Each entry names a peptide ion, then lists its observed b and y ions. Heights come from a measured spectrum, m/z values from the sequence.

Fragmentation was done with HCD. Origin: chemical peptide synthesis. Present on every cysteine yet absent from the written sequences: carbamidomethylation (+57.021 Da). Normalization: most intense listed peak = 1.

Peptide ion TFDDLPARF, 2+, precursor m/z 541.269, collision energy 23
166.086|0.020 <y1>
249.123|0.420 <b2>
322.187|0.020 <y2>
364.150|0.140 <b3>
393.224|0.020 <y3>
458.730|0.040 <b8(2+)>
479.177|0.150 <b4>
490.277|0.750 <y4>
490.745|0.070 <y8(2+)>
592.261|0.150 <b5>
603.361|0.160 <y5>
718.388|0.190 <y6>
833.415|1.000 <y7>
980.484|0.030 <y8>

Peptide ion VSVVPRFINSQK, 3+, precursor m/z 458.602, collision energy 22
187.108|0.140 <b2>
286.176|0.020 <b3>
495.280|0.200 <y8(2+)>
544.814|0.200 <y9(2+)>
594.348|0.730 <y10(2+)>
637.864|1.000 <y11(2+)>

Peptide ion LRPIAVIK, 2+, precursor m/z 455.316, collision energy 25
147.113|0.560 <y1>
260.197|0.310 <y2>
270.192|0.090 <b2>
276.187|0.010 <b5(2+)>
320.723|0.010 <y6(2+)>
325.721|0.070 <b6(2+)>
359.265|0.020 <y3>
382.263|0.020 <b7(2+)>
398.774|0.020 <y7(2+)>
430.302|0.020 <y4>
480.329|0.020 <b4>
551.366|0.220 <b5>
640.439|0.170 <y6>
650.435|1.000 <b6>
763.519|0.690 <b7>

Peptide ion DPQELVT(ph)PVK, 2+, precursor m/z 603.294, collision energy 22
147.113|0.180 <y1>
213.087|0.340 <b2>
341.146|0.220 <b3>
343.234|0.400 <y3>
470.188|0.860 <b4>
497.254|0.620 <y8(2+)>
524.248|1.000 <y4>
545.781|0.900 <y9(2+)>
583.272|0.570 <b5>
623.316|0.630 <y5>
682.341|0.680 <b6>
736.400|0.940 <y6>
865.443|0.770 <y7>
993.502|0.230 <y8>
1059.476|0.160 <b9>

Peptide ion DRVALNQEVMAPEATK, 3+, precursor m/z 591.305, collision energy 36
147.113|0.110 <y1>
248.160|0.110 <y2>
272.135|0.070 <b2>
273.150|0.070 <y5(2+)>
278.166|0.020 <b5(2+)>
319.198|0.260 <y3>
335.188|0.130 <b6(2+)>
371.204|0.080 <b3>
399.217|0.050 <b7(2+)>
442.241|0.500 <b4>
448.240|0.060 <y4>
463.738|0.090 <b8(2+)>
545.293|1.000 <y5>
555.325|0.560 <b5>
616.330|0.510 <y6>
669.368|0.530 <b6>
747.371|0.630 <y7>
797.426|0.340 <b7>
846.439|0.340 <y8>
926.469|0.540 <b8>
975.482|0.110 <y9>
1025.537|0.090 <b9>

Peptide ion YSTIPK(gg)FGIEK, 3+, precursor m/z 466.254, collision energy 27
147.113|0.060 <y1>
251.103|0.070 <b2>
276.155|0.050 <y2>
297.168|0.010 <y5(2+)>
352.150|0.050 <b3>
389.239|0.020 <y3>
418.237|0.020 <y6(2+)>
446.261|0.150 <y4>
465.234|0.030 <b4>
466.764|1.000 <y7(2+)>
523.306|0.060 <y8(2+)>
593.329|0.190 <y5>
617.346|0.020 <y10(2+)>
804.425|0.010 <b6>
835.467|0.020 <y6>
932.520|0.180 <y7>

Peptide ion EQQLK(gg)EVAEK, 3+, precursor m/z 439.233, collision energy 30
147.113|0.630 <y1>
223.634|0.040 <y4(2+)>
258.108|0.140 <b2>
276.155|0.330 <y2>
347.193|0.960 <y3>
386.167|0.140 <b3>
409.224|0.330 <y6(2+)>
446.261|0.690 <y4>
465.766|0.140 <y7(2+)>
499.251|0.080 <b4>
575.304|1.000 <y5>
870.432|0.030 <b6>

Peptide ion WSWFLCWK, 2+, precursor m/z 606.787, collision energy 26
147.113|0.070 <y1>
274.119|0.410 <b2>
333.192|0.130 <y2>
460.198|0.040 <b3>
470.231|0.140 <y6(2+)>
493.223|0.340 <y3>
606.307|0.610 <y4>
720.350|0.020 <b5>
753.375|0.750 <y5>
939.455|1.000 <y6>
1026.487|0.740 <y7>
1066.460|0.100 <b7>

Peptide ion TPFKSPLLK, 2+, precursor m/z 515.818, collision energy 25
147.113|0.310 <y1>
199.108|0.190 <b2>
260.197|0.120 <y2>
346.176|0.090 <b3>
386.224|0.030 <b7(2+)>
416.768|0.510 <y7(2+)>
442.766|0.080 <b8(2+)>
465.295|1.000 <y8(2+)>
470.334|0.060 <y4>
474.271|0.090 <b4>
557.366|0.250 <y5>
561.303|0.030 <b5>
685.461|0.150 <y6>
771.440|0.100 <b7>
832.529|0.230 <y7>
884.524|0.190 <b8>
929.582|0.020 <y8>